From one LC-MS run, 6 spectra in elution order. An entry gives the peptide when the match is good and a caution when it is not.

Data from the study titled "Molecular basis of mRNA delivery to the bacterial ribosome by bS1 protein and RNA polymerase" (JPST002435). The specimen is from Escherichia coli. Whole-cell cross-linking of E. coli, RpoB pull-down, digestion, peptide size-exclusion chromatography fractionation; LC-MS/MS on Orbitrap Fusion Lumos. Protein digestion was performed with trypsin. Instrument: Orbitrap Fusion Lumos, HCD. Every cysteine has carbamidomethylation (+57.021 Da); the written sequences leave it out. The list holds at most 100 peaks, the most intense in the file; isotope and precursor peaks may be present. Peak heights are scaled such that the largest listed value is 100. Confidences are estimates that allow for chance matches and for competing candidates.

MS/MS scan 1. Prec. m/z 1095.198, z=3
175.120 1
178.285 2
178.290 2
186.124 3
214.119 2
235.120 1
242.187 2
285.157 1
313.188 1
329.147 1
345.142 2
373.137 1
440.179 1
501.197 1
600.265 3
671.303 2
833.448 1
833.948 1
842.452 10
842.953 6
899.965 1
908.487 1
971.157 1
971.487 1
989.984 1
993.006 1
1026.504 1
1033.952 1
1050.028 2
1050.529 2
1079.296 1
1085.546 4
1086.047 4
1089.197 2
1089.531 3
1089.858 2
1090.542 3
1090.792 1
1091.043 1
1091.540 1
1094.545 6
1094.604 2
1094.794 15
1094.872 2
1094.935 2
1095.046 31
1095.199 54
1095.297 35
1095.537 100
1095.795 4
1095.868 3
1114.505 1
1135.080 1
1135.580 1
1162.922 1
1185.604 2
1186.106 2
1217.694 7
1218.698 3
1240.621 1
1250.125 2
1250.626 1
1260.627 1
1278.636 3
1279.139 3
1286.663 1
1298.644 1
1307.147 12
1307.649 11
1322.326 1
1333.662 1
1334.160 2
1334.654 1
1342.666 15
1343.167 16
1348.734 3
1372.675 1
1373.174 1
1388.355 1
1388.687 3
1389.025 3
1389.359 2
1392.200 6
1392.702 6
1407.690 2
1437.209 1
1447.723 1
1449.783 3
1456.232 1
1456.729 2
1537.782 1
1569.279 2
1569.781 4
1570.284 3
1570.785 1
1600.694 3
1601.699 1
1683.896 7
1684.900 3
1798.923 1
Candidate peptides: no confident match
Neutral mass: 3282.572 Da

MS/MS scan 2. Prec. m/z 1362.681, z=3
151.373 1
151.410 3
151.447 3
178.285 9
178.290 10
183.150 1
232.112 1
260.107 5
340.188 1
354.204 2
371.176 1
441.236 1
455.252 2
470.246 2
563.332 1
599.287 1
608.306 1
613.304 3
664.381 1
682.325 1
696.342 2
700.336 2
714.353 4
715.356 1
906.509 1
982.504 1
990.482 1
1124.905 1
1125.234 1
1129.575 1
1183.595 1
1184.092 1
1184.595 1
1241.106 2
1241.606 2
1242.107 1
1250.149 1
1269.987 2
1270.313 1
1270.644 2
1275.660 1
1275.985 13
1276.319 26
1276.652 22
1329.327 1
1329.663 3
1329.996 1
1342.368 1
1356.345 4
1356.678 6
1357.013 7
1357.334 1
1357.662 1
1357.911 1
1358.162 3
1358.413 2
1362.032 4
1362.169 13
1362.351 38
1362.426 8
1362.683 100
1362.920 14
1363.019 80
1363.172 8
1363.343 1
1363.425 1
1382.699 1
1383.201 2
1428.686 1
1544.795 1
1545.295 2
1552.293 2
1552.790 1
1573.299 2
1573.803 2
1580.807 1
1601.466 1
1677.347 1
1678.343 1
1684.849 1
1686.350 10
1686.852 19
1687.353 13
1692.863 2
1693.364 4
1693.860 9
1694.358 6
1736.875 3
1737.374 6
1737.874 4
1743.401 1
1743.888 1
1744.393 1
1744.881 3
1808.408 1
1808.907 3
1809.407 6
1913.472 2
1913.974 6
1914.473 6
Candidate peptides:
  VCPIETPEGP[Oxidation]NIGLINSLSVYAQTNEYGFLETPYRK - unlikely
Neutral mass: 4085.021 Da
Assigned peaks: 1362.683: precursor+++, 1363.019: precursor+++ 13C, 1276.319: y34+++, 1276.652: y34+++ 13C, 1693.860: y30++, 1913.974: y34++, 1694.358: y30++ 13C, 1914.473: y34++ 13C, 260.107: b2, 1329.663: y35+++, 470.246: b4, 700.336: b6, 1552.293: y27++, 1183.595: y20++, 1184.092: y20++ 13C, 906.509: y7, 563.332: y4, 1684.849: y30-H2O++, 340.188: internal-PIE, 599.287: b5, 441.236: internal-PIET, 1184.595: y20++ 13C2, 1363.343: precursor+++ 13C2, 1329.996: y35+++ 13C, 664.381: y5, 990.482: y16++, 682.325: b6-H2O, 371.176: internal-CPI, 1552.790: y27++ 13C, 232.112: a2

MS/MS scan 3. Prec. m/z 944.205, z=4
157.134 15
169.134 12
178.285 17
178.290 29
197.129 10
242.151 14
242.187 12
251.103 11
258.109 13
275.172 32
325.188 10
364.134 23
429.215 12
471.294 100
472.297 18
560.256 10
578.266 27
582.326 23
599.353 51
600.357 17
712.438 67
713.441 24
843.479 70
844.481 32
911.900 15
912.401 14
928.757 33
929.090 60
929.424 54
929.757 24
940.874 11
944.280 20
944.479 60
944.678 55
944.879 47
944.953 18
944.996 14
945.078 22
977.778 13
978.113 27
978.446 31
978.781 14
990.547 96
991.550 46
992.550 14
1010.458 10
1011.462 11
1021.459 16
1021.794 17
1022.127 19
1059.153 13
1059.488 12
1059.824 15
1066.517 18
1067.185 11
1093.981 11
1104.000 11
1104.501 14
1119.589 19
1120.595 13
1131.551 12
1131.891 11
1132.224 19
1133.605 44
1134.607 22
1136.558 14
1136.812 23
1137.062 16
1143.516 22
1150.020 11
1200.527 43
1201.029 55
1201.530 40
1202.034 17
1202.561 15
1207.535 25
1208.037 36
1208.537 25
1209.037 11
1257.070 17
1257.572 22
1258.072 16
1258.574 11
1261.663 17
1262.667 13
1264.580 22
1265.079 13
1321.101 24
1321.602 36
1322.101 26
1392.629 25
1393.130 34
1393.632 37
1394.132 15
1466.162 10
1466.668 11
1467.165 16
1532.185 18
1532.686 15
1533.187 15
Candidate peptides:
  YSMPVPMMNIINGGEHADNNVDIQE[Methyl]FMIQPVGAK - possible
Neutral mass: 3772.791 Da
Assigned peaks: 471.294: y5, 990.547: y9, 843.479: y8, 712.438: y7, 1201.029: b22++ 13C, 599.353: y6, 991.550: y9 13C, 1133.605: y10, 1200.527: b22++, 1201.530: b22++ 13C2, 1393.632: b25++ 13C2, 1321.602: b24++ 13C, 1393.130: b25++ 13C, 275.172: y3, 844.481: y8 13C, 578.266: b5, 1322.101: b24++ 13C2, 1392.629: b25++, 1321.101: b24++, 713.441: y7 13C, 364.134: b3-H2O, 582.326: y6-NH3, 1134.607: y10 13C, 1257.572: b23++ 13C, 1132.224: y31+++ 13C2, 472.297: y5 13C, 1257.070: b23++, 1261.663: y11, 600.357: y6 13C, 1202.034: b22++ 13C3, 1258.072: b23++ 13C2, 1467.165: b26++ 13C2, 1394.132: b25++ 13C3, 242.151: internal-IQ, 992.550: y9 13C2, 1262.667: y11 13C, 1131.551: y31+++, 169.134: internal-PV-CO, 251.103: b2, 1466.668: b26++ 13C, 1131.891: y31+++ 13C, 1258.574: b23++ 13C3, 560.256: b5-H2O, 325.188: internal-QPV, 1466.162: b26++, 197.129: internal-PV

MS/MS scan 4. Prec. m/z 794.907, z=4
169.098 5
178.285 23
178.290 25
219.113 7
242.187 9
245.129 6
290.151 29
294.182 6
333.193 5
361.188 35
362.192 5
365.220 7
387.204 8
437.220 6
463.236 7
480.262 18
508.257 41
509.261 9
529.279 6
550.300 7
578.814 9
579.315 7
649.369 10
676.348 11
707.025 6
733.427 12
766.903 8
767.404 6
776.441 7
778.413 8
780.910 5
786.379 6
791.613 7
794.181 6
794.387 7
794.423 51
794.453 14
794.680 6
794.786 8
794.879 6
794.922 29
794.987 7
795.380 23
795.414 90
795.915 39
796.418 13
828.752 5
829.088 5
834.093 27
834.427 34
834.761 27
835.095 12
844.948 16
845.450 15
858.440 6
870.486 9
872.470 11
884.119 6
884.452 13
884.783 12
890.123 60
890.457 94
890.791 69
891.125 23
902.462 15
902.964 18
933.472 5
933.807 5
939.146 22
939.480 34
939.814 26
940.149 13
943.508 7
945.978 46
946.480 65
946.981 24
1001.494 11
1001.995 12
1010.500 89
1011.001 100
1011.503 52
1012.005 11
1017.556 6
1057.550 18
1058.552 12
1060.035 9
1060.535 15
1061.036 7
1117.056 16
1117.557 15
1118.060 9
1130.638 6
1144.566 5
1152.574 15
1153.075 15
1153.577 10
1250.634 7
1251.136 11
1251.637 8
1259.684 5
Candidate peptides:
  AAFAFPAPVANVESDVGCLELFHGPTLAFK selected as M+1 - confident
Mods: only the fixed ones
Calculated monoisotopic mass: 3174.5848 Da
Backbone bonds with an ion: 19 of 29
Protein match: Threonine synthase (thrC, P00934)
Neutral mass: 3175.599 Da (M+1 peak)
Assigned peaks: 1011.001: y18++ 13C, 890.457: y25+++ 13C, 1010.500: y18++, 890.791: y25+++ 13C2, 946.480: y17++ 13C, 890.123: y25+++, 1011.503: y18++ 13C2, 945.978: y17++, 508.257: b5, 361.188: b4, 939.480: y26+++ 13C, 834.427: y23+++ 13C, 290.151: b3, 834.093: y23+++, 834.761: y23+++ 13C2, 939.814: y26+++ 13C2, 946.981: y17++ 13C2, 891.125: y25+++ 13C3, 939.146: y26+++, 480.262: a5, 1057.550: b11, 902.964: y16++ 13C, 844.948: y15++, 1117.056: y20++, 1152.574: y21++, 1117.557: y20++ 13C, 902.462: y16++, 1060.535: y19++ 13C, 1153.075: y21++ 13C, 845.450: y15++ 13C, 940.149: y26+++ 13C3, 1058.552: b11 13C, 835.095: y23+++ 13C3, 733.427: y7, 1001.995: y18-H2O++ 13C, 872.470: b9, 1001.494: y18-H2O++, 1012.005: y18++ 13C3, 1251.136: y23++ 13C, 676.348: b7, 1153.577: y21++ 13C2, 1060.035: y19++, 509.261: b5 13C, 870.486: y8, 1118.060: y20++ 13C2, 387.204: internal-AFPA, 766.903: y13++, 1251.637: y23++ 13C2, 1061.036: y19++ 13C2, 943.508: b10, 365.220: y3, 550.300: internal-PAPVAN, 219.113: internal-AF, 463.236: internal-FAFP, 1250.634: y23++, 245.129: internal-FP, 1017.556: y9, 437.220: internal-AFAF, 707.025: y19+++, 1130.638: y10, 294.182: y2, 767.404: y13++ 13C, 362.192: b4 13C, 333.193: a4, 169.098: internal-PA, 1259.684: y11

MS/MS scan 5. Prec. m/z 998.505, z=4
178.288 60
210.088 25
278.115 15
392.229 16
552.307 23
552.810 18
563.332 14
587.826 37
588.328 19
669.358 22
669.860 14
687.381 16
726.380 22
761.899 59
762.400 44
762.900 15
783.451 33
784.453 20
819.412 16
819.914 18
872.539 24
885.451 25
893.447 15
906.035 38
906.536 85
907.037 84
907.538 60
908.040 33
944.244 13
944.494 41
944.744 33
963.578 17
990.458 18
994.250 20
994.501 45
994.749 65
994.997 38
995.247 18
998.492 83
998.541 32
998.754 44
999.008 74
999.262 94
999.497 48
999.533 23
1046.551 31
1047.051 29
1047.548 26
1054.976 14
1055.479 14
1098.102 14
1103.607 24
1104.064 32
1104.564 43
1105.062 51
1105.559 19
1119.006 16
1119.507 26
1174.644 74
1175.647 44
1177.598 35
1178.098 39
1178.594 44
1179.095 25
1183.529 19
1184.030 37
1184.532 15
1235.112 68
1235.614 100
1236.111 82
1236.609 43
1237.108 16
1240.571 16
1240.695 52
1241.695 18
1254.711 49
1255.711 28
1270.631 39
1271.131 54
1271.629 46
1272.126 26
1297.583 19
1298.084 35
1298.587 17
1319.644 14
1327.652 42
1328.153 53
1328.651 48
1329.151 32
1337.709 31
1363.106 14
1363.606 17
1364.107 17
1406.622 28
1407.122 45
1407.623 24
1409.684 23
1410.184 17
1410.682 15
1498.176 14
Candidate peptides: none found
Neutral mass: 3989.991 Da

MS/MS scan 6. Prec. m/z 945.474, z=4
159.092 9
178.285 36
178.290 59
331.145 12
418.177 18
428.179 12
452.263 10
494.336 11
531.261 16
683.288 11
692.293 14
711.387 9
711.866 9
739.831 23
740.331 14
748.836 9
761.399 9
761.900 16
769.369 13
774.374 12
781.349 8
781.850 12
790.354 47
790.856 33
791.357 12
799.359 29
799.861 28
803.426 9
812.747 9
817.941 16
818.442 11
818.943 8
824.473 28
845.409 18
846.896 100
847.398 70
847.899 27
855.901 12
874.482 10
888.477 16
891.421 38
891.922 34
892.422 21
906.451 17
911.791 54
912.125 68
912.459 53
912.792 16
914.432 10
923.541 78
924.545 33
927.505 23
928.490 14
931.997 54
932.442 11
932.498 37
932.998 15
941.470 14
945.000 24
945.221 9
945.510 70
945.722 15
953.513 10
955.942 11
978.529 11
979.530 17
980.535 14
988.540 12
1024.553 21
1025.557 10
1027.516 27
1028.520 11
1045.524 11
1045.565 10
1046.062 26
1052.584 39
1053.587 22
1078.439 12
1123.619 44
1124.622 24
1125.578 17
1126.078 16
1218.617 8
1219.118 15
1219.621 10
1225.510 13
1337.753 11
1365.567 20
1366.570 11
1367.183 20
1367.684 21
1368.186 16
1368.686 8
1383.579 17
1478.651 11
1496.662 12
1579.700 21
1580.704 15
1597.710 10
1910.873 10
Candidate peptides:
  AAIEEM[Oxidation]LASLPAEWCNIDILVNNAGLALGMEPAHK selected as M+1 - probable
Mods: oxidation on M6
Calculated monoisotopic mass: 3776.8576 Da
Backbone bonds with an ion: 15 of 34
Protein match: NADP-dependent 3-hydroxy acid dehydrogenase YdfG (ydfG, Q8X505)
Neutral mass: 3777.867 Da (M+1 peak)
Assigned peaks: 912.125: y25+++ 13C, 911.791: y25+++, 931.997: y18++, 912.459: y25+++ 13C2, 932.498: y18++ 13C, 1027.516: b10-H2O, 1046.062: y20++ 13C, 1367.684: y25++ 13C, 1367.183: y25++, 845.409: b8, 979.530: y19-H2O++, 1125.578: y21++, 761.900: y15++ 13C, 1126.078: y21++ 13C, 912.792: y25+++ 13C3, 817.941: y16++, 1368.186: y25++ 13C2, 932.998: y18++ 13C2, 1219.118: y22++ 13C, 769.369: y7, 774.374: b7, 988.540: y19++, 1028.520: b10-H2O 13C, 932.442: b9, 1045.524: b10, 818.442: y16++ 13C, 914.432: b9-H2O, 1219.621: y22++ 13C2, 452.263: y4, 1045.565: y20++, 874.482: y17++, 711.866: y14++, 159.092: Imm-W, 761.399: y15++, 945.221: precursor++++, 812.747: y22+++, 1218.617: y22++, 818.943: y16++ 13C2, 1368.686: y25++ 13C3